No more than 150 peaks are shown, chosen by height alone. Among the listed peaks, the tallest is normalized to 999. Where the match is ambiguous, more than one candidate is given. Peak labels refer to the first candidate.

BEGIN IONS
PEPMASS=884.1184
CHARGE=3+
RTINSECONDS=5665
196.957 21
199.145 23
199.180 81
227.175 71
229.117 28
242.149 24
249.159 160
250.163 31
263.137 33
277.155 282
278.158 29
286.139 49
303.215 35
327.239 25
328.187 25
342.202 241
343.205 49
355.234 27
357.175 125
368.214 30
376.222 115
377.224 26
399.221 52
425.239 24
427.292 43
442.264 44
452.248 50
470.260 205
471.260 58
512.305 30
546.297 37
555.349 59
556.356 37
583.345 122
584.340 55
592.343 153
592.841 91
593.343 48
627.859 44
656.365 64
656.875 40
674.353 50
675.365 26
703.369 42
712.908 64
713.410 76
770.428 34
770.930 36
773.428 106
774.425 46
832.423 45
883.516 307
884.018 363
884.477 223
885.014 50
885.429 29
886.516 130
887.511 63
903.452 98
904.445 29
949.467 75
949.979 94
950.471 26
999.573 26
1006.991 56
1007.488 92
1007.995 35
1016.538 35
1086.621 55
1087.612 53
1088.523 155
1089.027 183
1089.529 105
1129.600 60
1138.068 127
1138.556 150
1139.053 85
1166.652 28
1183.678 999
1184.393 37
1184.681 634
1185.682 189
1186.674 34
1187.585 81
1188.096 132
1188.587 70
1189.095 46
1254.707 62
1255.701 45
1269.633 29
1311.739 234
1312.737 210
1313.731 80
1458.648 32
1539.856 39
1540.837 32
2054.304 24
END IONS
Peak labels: [(277.155, "b2"), (1089.027, "y20++ 13C"), (249.159, "a2"), (1088.523, "y20++"), (1188.096, "y22++ 13C"), (1138.068, "y21++"), (376.222, "b3"), (1089.529, "y20++ 13C2"), (903.452, "y9"), (1007.488, "y19++ 13C"), (1187.585, "y22++"), (949.467, "y18++"), (1188.587, "y22++ 13C2"), (1129.600, "y11"), (1006.991, "y19++"), (1189.095, "y22++ 13C3"), (832.423, "y8"), (703.369, "y7"), (1007.995, "y19++ 13C2"), (1016.538, "y10"), (250.163, "a2 13C"), (278.158, "b2 13C"), (377.224, "b3 13C")]
Top hit: IYVVYDSEGEHTKLLAESIAEGAR (confidence 90%)
PTMs: none
Elemental formula: C117H184N30O40
Share of listed intensity explained: 23%
Bond coverage: 10 of 23
Protein match: Oxidoreductase associated to oxygen stress (BATR1942_02110, A0ABN3Z628)
Protein's organism: Bacillus atrophaeus
Neutral mass: 2649.333 Da
Order not fixed by the main ion series: I1-Y2, S7-K13, S18-R24
Probably co-isolated: LLDLGAPSIIVQNEKR/2 at m/z 883.51, with b2 227.175, y2 303.215, b3 342.202, b5 512.305, y4 546.297, b6 583.345, y5 674.353, y6 773.428, y9 1086.621, y10 1183.678, y11 1254.707, y12 1311.739

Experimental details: Sampled organism(s): Bacillus atrophaeus ATCC 9372. Experimental condition: strain: ATCC 9372; material: spores; extract: SDS-PAGE single band, trypsin digest. Protease: trypsin. Mass spectrometer used: Q Exactive HF.